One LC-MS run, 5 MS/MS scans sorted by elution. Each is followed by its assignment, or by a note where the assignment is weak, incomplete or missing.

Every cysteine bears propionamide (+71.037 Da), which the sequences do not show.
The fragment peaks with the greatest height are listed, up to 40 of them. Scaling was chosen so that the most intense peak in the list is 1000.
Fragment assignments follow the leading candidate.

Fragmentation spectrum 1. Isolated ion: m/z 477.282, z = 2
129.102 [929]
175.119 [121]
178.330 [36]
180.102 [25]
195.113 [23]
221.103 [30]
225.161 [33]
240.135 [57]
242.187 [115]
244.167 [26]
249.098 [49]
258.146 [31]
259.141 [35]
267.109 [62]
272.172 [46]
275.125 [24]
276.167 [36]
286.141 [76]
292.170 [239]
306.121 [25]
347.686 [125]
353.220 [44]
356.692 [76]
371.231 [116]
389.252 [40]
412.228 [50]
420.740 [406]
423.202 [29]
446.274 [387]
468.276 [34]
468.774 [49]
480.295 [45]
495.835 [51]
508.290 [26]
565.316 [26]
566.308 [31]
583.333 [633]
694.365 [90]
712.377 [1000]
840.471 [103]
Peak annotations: 175.119 y1 +R, 276.167 y2 +T, 389.252 y3 +L, 446.274 y4 +G, 583.333 y5 +H, 292.170 y5^2+, 712.377 y6 +E, 356.692 y6^2+, 840.471 y7 +K, 420.740 y7^2+, 242.187 b2 +LK, 371.231 b3 +E, 508.290 b4 +H, 565.316 b5 +G, 259.141 y2-NH3, 566.308 y5-NH3, 694.365 y6-H2O, 347.686 y6-H2O^2+, 412.228 y7-NH3^2+, 225.161 b2-NH3, 353.220 b3-H2O, 480.295 a4, 468.276 precursor-H2O^2+, 240.135 internal-KE-H2O, 249.098 internal-EH-H2O, 258.146 internal-KE, 267.109 internal-EH
ID: LKEHGLTR 99%
Calculated monoisotopic mass: 952.5454 Da
Bonds covered: 7 of 7
Neutral mass: 952.549 Da

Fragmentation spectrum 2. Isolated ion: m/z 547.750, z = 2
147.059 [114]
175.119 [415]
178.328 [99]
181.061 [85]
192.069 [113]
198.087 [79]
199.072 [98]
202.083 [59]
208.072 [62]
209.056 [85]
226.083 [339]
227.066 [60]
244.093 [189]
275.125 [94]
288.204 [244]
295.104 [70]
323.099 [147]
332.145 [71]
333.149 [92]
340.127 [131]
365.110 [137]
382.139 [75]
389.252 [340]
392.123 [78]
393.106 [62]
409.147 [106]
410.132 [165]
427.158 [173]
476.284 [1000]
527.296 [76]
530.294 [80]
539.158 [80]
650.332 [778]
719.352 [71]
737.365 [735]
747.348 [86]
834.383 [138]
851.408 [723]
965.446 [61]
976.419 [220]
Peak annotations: 175.119 y1 +R, 288.204 y2 +L, 389.252 y3 +T, 476.284 y4 +S, 650.332 y5 +C, 737.365 y6 +S, 851.408 y7 +N, 965.446 y8 +N, 244.093 b2 +EN, 719.352 y6-H2O, 834.383 y7-NH3, 226.083 b2-H2O, 227.066 b2-NH3, 340.127 b3-H2O, 427.158 b4-H2O, 202.083 internal-NS
ID: ENNSCSTLR 99%
Calculated monoisotopic mass: 1093.4822 Da
Bonds covered: 8 of 8
Neutral mass: 1093.485 Da

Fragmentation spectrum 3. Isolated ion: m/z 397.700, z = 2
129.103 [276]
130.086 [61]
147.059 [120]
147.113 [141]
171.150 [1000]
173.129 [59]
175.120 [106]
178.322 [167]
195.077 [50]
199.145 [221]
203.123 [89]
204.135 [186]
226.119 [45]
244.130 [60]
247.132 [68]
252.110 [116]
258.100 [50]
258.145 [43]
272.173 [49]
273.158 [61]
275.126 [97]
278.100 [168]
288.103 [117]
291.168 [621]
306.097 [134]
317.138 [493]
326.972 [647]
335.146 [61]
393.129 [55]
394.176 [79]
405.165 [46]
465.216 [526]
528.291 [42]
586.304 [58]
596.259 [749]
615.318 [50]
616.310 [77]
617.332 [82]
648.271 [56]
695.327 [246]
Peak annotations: 147.113 y1 +K, 204.135 y2 +G, 291.168 y3 +S, 465.216 y4 +C, 596.259 y5 +M, 695.327 y6 +V, 199.145 b2 +VV, 129.103 y1-H2O, 130.086 y1-NH3, 273.158 y3-H2O, 171.150 a2, 278.100 internal-MC-CO, 306.097 internal-MC, 393.129 internal-MCS, 405.165 internal-VMC
ID: VVMCSGK 99%
Calculated monoisotopic mass: 793.3826 Da
Bonds covered: 6 of 6
Neutral mass: 793.385 Da

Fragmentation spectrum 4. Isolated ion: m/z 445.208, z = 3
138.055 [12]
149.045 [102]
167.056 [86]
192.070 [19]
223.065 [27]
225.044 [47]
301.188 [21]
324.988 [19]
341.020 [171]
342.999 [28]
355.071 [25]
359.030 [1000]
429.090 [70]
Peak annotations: 301.188 y3 +PGK
ID: AM[Oxidation]LHFCENPGK 60%
Neutral mass: 1332.602 Da

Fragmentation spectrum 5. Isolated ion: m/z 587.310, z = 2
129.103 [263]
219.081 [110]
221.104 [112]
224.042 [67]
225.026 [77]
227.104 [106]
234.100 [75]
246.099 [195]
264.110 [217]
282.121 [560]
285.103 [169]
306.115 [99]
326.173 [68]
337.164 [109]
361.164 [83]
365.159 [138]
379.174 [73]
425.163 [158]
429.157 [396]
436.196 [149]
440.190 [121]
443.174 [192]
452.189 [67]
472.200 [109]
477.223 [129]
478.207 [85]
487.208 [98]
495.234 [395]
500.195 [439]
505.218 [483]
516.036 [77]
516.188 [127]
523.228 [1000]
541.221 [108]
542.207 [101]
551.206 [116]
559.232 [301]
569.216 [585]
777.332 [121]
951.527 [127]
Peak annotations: 777.332 y7
ID: IALVCEGGGQR 60%
Neutral mass: 1172.605 Da

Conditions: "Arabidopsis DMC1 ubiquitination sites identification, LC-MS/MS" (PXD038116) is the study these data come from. The study asks how the meiotic recombinase DMC1 of Arabidopsis is ubiquitinated and degraded. Recombinant DMC1 expressed in and purified from E. coli was ubiquitinated in vitro and analysed by LC-MS/MS to map ubiquitinated lysines. In vitro ubiquitinated recombinant DMC1 reduced with DTT, alkylated with acrylamide, FASP trypsin digestion; nanoLC (EASY-nLC 1200, C18) on Orbitrap Fusion Lumos, data-dependent HCD MS/MS. Sample conditions: organism: Arabidopsis thaliana; material: recombinant DMC1 protein purified from Escherichia coli; treatment: in vitro ubiquitination assay. Protease used: trypsin. Data were collected on Orbitrap Fusion Lumos.